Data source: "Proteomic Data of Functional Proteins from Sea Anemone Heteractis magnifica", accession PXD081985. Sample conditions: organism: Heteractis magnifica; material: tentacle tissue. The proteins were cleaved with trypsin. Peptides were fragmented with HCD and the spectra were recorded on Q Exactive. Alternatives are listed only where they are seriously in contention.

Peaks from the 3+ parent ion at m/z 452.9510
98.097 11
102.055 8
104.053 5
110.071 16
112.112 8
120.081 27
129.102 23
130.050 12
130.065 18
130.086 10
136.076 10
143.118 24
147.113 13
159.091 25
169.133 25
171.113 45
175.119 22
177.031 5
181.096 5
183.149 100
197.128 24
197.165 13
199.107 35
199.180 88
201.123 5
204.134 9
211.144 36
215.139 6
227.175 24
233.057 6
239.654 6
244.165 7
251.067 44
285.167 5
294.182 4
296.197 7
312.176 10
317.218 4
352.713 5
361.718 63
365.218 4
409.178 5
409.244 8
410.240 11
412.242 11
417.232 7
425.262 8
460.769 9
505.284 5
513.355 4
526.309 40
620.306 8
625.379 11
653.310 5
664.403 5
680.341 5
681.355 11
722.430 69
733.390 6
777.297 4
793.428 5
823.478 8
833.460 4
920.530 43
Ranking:
1) ILPLPTPVTIHR | 99%
Mods: none | Calculated mass: 1355.8289 Da | Error: +1.7 ppm | Explained intensity: 39% | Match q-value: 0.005 | Measured neutral mass: 1355.831 Da | Residues whose order the peaks leave open: P3-L4
Explained peaks:
a2: 199.18
y6: 722.43
y6^2: 361.72
y8: 920.53
y4: 526.31
b2: 227.18
y1: 175.12
immonium H: 110.07
y5: 625.38
y7^2: 412.24
y2: 312.18
y8^2: 460.77
y3: 425.26
y7: 823.48
int PLPT: 409.24
y6-H2O^2: 352.71